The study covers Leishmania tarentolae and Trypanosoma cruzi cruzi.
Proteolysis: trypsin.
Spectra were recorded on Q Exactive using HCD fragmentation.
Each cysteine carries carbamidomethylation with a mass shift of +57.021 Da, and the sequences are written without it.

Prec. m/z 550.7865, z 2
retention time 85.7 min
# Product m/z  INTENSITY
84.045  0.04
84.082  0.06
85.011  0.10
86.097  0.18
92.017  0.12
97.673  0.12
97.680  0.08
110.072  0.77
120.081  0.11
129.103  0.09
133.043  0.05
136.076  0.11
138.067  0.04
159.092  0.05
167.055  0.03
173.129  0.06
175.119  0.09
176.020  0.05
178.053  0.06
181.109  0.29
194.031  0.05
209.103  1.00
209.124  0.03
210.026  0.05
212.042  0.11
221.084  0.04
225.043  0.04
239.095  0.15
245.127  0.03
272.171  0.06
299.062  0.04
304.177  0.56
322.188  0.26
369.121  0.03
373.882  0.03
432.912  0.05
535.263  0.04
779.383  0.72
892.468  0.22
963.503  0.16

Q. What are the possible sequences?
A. HAIPFWSSR
P(correct): 99%
Close rivals: -

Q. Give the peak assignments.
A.
86.097 → imm L/I
110.072 → imm H
120.081 → imm F
159.092 → imm W
175.119 → y1
181.109 → a2
209.103 → b2
245.127 → y2-NH3
304.177 → b3-H2O
322.188 → b3
535.263 → y4
779.383 → y6
892.468 → y7
963.503 → y8

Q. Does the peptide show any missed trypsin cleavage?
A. Missed sites: 0.

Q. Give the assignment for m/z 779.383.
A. At m/z 779.383 the ion is y6, which denotes the last 6 residues (PFWSSR), charge 1+.

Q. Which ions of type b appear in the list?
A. b2 and b3.